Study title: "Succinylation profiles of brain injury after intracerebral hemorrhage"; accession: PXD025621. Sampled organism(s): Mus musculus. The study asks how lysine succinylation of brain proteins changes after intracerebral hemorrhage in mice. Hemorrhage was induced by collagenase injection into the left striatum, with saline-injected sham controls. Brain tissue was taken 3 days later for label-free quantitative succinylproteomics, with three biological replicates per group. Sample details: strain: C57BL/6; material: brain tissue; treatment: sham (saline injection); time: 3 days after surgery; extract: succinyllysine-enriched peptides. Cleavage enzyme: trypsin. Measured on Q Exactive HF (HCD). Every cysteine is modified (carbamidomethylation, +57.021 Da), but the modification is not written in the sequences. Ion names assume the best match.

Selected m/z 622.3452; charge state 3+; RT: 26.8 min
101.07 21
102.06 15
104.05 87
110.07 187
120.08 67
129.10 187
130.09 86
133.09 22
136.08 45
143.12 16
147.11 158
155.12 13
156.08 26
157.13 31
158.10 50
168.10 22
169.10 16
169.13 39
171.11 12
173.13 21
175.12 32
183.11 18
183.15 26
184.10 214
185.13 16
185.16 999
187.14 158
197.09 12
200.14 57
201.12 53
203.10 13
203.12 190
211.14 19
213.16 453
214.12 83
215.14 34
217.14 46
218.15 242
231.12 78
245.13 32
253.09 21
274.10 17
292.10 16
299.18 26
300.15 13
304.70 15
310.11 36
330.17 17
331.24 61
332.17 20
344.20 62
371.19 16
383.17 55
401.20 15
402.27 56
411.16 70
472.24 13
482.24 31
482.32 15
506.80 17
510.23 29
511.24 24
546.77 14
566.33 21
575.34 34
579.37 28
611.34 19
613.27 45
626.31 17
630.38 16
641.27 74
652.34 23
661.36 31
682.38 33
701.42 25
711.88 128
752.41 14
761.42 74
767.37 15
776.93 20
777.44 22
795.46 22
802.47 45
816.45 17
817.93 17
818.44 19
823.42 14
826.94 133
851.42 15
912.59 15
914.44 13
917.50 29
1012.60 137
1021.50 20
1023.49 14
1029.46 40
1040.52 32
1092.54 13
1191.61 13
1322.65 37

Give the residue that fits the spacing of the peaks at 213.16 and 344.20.
The step is 131.04; methionine (M) has residue mass 131.04 and matches it.

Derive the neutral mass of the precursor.
Subtract 1.00728 from the m/z and multiply the result by 3: 1864.014 Da.

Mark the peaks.
147.11 y1
218.15 y2
331.24 y3
402.27 y4
630.38 y5
701.42 y6
802.47 y7
1012.60 y9
506.80 y9²⁺
575.34 y10²⁺
661.36 y12²⁺
711.88 y13²⁺
761.42 y14²⁺
826.94 y15²⁺
213.16 b2
344.20 b3
129.10 y1-H2O
130.09 y1-NH3
200.14 y2-H2O
201.12 y2-NH3
566.33 y10-H2O²⁺
752.41 y14-H2O²⁺
817.93 y15-H2O²⁺
185.16 a2
157.13 internal-AI-CO
183.15 internal-PI-CO
185.13 internal-AI
187.14 internal-IT-CO
203.12 internal-MV-CO
211.14 internal-PI
215.14 internal-IT
217.14 internal-IM-CO
231.12 internal-MV
245.13 internal-IM
253.09 internal-DH
274.10 internal-TGD
300.15 internal-AK[Succinyl]
310.11 internal-GDH
332.17 internal-MVT
371.19 internal-AK[Succinyl]A
401.20 internal-TAK[Succinyl]
411.16 internal-TGDH
472.24 internal-TAK[Succinyl]A
611.34 internal-PITAK[Succinyl]
682.38 internal-PITAK[Succinyl]A
104.05 imm. M
110.07 imm. H
818.44 y15-H2O²⁺ iso1

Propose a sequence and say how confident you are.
{"VIMVTGDHPITAK[Succinyl]AIAK": "secure"}

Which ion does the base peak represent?
That's a2 at m/z 185.16, in other words the first 2 residues (VI), charge 1+, minus CO.